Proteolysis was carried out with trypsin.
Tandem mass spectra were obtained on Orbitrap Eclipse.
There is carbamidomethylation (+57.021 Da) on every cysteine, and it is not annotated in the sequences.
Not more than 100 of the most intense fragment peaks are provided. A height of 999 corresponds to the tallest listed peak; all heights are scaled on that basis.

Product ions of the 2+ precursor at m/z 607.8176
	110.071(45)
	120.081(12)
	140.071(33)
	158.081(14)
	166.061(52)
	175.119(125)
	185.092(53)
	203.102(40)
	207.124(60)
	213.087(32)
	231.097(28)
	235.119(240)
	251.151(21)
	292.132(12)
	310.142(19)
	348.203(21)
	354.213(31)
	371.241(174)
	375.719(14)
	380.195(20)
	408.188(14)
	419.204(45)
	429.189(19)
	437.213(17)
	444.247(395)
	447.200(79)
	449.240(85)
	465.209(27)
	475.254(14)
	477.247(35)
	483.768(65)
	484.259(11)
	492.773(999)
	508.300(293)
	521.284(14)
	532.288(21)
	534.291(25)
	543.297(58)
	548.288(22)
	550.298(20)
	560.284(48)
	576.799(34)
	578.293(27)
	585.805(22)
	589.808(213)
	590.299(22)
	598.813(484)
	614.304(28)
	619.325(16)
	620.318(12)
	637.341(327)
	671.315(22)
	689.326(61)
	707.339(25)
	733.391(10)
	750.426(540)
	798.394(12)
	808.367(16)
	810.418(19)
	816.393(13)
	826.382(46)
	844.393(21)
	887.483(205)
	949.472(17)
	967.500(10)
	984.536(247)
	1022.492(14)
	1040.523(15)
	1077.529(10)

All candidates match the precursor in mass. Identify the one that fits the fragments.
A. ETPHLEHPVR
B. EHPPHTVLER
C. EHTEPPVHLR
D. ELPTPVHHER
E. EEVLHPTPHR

A.

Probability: 0.99
Matched peaks:
110.071: immonium H
175.119: y1
203.102: a2
207.124: int PH-CO
213.087: b2-H2O
231.097: b2
235.119: int PH
251.151: int HL
310.142: b3-H2O
348.203: int PHL
354.213: y3-NH3
371.241: y3
375.719: y6++
380.195: int HLE
437.213: a4
444.247: y7++
447.200: b4-H2O
465.209: b4
477.247: int PHLE
483.768: y8-H2O++
484.259: y8-NH3++
492.773: y8++
508.300: y4
534.291: y9-H2O++
543.297: y9++
550.298: a5
560.284: b5-H2O
578.293: b5
598.813: prec-H2O++
614.304: int PHLEH
620.318: y5-NH3
637.341: y5
689.326: b6-H2O
707.339: b6
750.426: y6
826.382: b7-H2O
844.393: b7
887.483: y7
984.536: y8
1040.523: b9